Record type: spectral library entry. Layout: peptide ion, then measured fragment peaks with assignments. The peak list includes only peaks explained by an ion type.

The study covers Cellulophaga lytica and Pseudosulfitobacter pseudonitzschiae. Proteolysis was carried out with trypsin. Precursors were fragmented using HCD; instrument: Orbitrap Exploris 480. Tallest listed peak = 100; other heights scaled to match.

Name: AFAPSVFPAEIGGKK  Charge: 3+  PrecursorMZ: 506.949
120.081 74 [immonium F], 129.102 14 [y1-H2O],
141.102 8 [int AP-CO], 157.097 7 [int PS-CO],
167.081 8 [int PS-H2O], 169.097 9 [int AP],
185.092 14 [int PS], 191.118 79 [a2],
219.113 66 [b2], 266.150 15 [int PSV-H2O],
284.160 22 [int PSV], 290.151 10 [b3],
389.252 18 [y4], 400.238 19 [y8++],
410.568 12 [y12+++], 431.229 14 [int PSVF],
473.772 12 [y9++], 502.340 13 [y5],
555.299 7 [b6-H2O], 615.348 40 [y12++],
631.379 10 [y6], 650.868 11 [y13++],
702.417 13 [y7], 799.468 100 [y8],
946.536 43 [y9], 1045.607 14 [y10],
1132.637 21 [y11]
Confidence: near certain

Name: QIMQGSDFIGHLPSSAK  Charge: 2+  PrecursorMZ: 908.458
104.053 17 [immonium M], 129.102 15 [y1-H2O],
147.113 10 [y1], 214.155 49 [a2],
242.150 30 [b2], 260.107 11 [int MQ],
373.189 20 [b3], 489.267 100 [y5],
520.286 10 [y10-NH3++], 602.352 26 [y6],
649.328 28 [y13-H2O++], 713.856 12 [y14-NH3++],
739.408 12 [y7], 787.886 33 [y15++],
796.432 43 [y8], 899.455 55 [p-H2O++],
899.948 70 [p-NH3++], 1056.585 18 [y10],
1171.611 14 [y11], 1197.545 14 [b11-NH3],
1258.642 14 [y12], 1315.665 47 [y13],
1327.654 10 [b12], 1426.703 15 [y14-NH3],
1443.725 15 [y14], 1574.763 23 [y15]
Confidence: near certain

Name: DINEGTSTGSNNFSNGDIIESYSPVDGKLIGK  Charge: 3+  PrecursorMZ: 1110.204
129.102 20 [y1-H2O], 201.124 93 [a2],
204.135 35 [y2], 229.118 47 [b2],
244.093 57 [int NE], 301.114 20 [int NEG],
317.218 19 [y3], 343.161 49 [b3],
430.301 24 [y4], 463.786 25 [y9++],
472.205 31 [b4], 507.304 21 [y10++],
615.419 77 [y6], 630.271 20 [b6],
632.354 18 [y12++], 696.873 21 [y13++],
730.452 29 [y7], 753.417 21 [y14++],
926.568 100 [y9], 996.516 28 [y19++],
1013.601 69 [y10], 1176.674 26 [y11],
1256.133 57 [y24++], 1263.688 42 [y12],
1306.658 39 [y25++], 1341.656 22 [y26-NH3++],
1392.733 46 [y13], 1420.693 18 [y28-NH3++],
1429.203 41 [y28++], 1505.822 22 [y14]
Confidence: near certain

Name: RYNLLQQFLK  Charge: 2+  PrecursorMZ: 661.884
101.071 28 [immonium Q], 120.081 46 [immonium F],
129.102 100 [y1-H2O], 130.086 26 [y1-NH3],
136.076 61 [immonium Y], 147.113 52 [y1],
260.197 26 [y2], 394.722 23 [b6++],
547.300 24 [b4], 653.374 35 [p-NH3++],
788.443 49 [b6], 916.502 69 [b7],
1035.576 31 [a8], 1063.568 62 [b8],
1148.655 24 [a9], 1176.650 36 [b9]
Confidence: near certain

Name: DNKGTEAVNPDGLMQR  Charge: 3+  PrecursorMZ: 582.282
175.119 17 [y1], 408.706 53 [y7++],
434.219 18 [y3], 604.324 61 [y5],
645.281 13 [b6], 698.315 13 [b7-H2O],
716.321 35 [b7], 719.351 35 [y6],
758.384 33 [y14++], 815.392 18 [b8],
816.403 100 [y7], 929.429 11 [b9],
930.444 23 [y8]
Confidence: near certain